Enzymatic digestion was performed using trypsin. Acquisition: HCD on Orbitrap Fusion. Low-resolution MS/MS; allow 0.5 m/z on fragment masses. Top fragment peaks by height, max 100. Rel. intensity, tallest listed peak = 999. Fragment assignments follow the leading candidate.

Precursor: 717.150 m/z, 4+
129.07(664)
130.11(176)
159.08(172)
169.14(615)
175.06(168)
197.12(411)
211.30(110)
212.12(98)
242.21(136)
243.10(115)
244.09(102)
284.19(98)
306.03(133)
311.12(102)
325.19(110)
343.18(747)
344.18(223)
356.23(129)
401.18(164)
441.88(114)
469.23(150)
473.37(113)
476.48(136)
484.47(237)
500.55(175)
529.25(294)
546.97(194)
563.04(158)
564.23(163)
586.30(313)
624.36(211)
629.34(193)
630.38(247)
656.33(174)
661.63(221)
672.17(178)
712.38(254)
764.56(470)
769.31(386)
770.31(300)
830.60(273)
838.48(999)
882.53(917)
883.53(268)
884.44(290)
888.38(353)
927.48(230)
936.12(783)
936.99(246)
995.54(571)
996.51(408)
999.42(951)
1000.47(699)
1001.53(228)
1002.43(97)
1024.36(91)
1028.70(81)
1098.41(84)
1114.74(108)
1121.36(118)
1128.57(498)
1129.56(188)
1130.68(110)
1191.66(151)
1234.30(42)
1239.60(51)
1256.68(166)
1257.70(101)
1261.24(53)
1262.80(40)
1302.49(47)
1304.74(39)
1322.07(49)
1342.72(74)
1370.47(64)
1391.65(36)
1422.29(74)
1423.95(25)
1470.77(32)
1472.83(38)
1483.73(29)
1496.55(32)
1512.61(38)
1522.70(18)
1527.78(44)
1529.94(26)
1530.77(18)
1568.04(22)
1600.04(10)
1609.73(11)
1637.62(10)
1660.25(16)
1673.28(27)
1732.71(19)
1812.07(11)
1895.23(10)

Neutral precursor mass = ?
2864.571 Da, calculated as (m/z − 1.00728) × 4.

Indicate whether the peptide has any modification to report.
Nope.

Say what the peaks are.
175.06 is y(1), 343.18 is y(3), 529.25 is y(4), 630.38 is y(5), 999.42 is y(9), 500.55 is y(9)++, 1128.57 is y(10), 1256.68 is y(11), 1470.77 is y(13), 1527.78 is y(14), 764.56 is y(14)++, 936.12 is y(17)++, 624.36 is y(17)+++, 1234.30 is y(22)++, 284.19 is b(3), 656.33 is b(6), 769.31 is b(7), 882.53 is b(8), 441.88 is b(8)++, 995.54 is b(9), 546.97 is b(10)++, 1191.66 is b(11), 325.19 is y(3)-H2O, 884.44 is y(8)-H2O, 1239.60 is y(11)-NH3, 159.08 is Imm-W, 883.53 is b(8) 13C, 996.51 is b(9) 13C, 1000.47 is y(9) 13C, 1129.56 is y(10) 13C, 1257.70 is y(11) 13C

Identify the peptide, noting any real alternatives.
- GLLDKELILPVFGTLKEPGTNTWPAR - 0.99

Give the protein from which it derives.
Proteasome inhibitor PI31 subunit (psmf1.L, Q5XGW2), residues 132 to 157; number of other genes with the same peptide: 1.

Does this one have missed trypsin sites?
The missed-cleavage count is 2, with no cut after K5 and K16.